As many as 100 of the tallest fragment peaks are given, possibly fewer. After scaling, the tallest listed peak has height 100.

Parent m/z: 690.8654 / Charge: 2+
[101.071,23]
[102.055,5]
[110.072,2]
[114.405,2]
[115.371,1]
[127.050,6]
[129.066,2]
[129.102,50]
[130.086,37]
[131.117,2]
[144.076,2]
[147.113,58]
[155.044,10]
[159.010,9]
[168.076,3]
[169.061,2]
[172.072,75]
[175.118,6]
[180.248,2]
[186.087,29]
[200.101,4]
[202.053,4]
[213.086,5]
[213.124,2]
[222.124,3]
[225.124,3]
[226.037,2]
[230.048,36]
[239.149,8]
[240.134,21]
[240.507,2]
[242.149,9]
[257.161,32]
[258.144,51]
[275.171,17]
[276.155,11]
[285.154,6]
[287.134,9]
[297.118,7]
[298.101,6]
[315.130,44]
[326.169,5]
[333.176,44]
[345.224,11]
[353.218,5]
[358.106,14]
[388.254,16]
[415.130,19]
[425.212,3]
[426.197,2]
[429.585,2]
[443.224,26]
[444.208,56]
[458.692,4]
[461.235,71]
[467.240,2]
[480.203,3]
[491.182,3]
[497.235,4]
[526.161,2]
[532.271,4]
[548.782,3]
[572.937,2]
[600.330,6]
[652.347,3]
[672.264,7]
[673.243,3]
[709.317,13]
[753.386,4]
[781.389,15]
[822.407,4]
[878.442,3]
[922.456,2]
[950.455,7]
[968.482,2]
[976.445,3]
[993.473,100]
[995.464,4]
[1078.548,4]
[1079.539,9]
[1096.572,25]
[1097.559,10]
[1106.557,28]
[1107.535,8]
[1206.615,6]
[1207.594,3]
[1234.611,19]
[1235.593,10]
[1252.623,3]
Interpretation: GNLPNREPDIQK
Assignment confidence: 99%
Modified residues: none
Formula: C58H97N19O20
Precursor mass error: +0.4 ppm
Share of listed intensity explained: 52%
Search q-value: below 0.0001
Measured neutral mass: 1379.716 Da
Annotated peaks: 101.071 (imm Q), 102.055 (imm E), 129.102 (y1-H2O), 130.086 (y1-NH3), 144.076 (a2), 147.113 (y1), 155.044 (b2-NH3), 172.072 (b2), 213.086 (internal PD), 242.149 (internal IQ), 257.161 (a3), 258.144 (y2-NH3), 275.171 (y2), 285.154 (b3), 326.169 (internal PDI), 388.254 (y3), 497.235 (b9^2+), 548.782 (y9^2+), 600.330 (y5), 652.347 (b6), 781.389 (b7), 878.442 (b8), 976.445 (b9-NH3), 993.473 (b9), 1078.548 (y9-H2O), 1079.539 (y9-NH3), 1096.572 (y9), 1106.557 (b10), 1206.615 (a11), 1234.611 (b11)

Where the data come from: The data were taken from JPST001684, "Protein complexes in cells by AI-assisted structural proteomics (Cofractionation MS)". Material from Bacillus subtilis subsp. subtilis str. 168 was analysed. Experimental condition: strain: 168. The digest was prepared with trypsin. Mass spectrometer used: Q Exactive.